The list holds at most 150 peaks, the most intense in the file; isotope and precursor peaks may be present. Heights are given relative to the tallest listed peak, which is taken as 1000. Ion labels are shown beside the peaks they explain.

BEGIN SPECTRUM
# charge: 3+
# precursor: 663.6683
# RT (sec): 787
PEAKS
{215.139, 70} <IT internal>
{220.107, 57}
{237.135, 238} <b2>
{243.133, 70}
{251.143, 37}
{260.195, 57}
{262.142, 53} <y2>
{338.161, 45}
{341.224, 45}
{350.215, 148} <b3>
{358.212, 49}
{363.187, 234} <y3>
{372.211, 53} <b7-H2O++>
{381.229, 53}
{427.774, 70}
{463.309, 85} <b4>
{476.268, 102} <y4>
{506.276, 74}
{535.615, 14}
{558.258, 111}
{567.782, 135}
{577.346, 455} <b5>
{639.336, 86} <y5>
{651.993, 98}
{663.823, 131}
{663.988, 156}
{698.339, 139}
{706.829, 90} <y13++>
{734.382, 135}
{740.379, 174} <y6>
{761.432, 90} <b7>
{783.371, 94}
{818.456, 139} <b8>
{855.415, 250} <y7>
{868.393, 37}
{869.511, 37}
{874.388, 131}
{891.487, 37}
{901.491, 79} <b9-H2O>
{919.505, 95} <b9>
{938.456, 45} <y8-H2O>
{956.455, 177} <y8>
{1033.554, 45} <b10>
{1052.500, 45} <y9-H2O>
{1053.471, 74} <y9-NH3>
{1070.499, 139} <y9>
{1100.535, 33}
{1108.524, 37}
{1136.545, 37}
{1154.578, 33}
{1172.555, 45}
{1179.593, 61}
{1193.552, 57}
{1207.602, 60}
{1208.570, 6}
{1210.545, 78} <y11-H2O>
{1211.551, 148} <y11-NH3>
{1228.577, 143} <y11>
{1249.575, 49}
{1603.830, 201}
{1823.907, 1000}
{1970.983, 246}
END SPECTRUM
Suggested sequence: VHIINPSGTNTDTYITDK
ID confidence: confident, 99%
Modifications: none
Formula: C86H137N23O31
Monoisotopic mass: 1987.9851 Da
Mass error: -1.0 ppm
Explained intensity: 48%
Protein match: Calponin-homology (CH) domain-containing protein (LOC127353275, A0A8C4I7K5)
Location: 1326-1343
Taxon: Dicentrarchus labrax
Neutral mass: 1987.983 Da
Residues the ladder does not order: V1-H2, P6-S7, D17-K18

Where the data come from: Organism of origin: Dicentrarchus labrax. The protease here was trypsin. The data come from TripleTOF 5600.